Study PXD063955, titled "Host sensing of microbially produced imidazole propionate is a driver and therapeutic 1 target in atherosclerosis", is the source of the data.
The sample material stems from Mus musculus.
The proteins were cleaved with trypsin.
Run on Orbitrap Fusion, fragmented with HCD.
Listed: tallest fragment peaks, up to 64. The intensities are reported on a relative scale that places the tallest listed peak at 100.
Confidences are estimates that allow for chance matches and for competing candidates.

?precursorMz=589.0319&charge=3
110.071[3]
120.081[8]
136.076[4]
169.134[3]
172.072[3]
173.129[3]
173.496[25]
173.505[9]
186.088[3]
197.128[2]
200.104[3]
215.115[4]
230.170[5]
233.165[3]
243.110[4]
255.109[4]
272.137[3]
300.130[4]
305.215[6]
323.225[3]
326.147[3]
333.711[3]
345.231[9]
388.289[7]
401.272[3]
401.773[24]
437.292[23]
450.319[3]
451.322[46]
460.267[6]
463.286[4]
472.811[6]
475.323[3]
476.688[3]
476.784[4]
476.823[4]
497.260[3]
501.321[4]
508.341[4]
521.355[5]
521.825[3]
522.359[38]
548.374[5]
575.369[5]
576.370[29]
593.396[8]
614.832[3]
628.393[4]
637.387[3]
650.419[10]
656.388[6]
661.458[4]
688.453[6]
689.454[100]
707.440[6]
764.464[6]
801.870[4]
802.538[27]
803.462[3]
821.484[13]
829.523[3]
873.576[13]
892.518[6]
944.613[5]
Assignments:
y1 451.322
y2 522.359
y3 593.396
y4 650.419
y5 707.440
y6 764.464
y7 821.484
y8 892.518
b2 463.286
b3 576.370
b4 689.454
b5 802.538
b6 873.576
b7 944.613
a3 548.374
a4 661.458
int. GGG 172.072
int. AGG 186.088
int. AAG 200.104
int. AGGG 243.110
cleaved tag 305.215
Best candidate: [TMTpro]-TGLLIAAGGGGAAK[TMTpro]
Estimated probability: 99%
Error: -0.9 ppm | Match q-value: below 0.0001 | Organism: Mus musculus | Observed mass: 1764.074 Da | Residues whose order the peaks leave open: T1-G2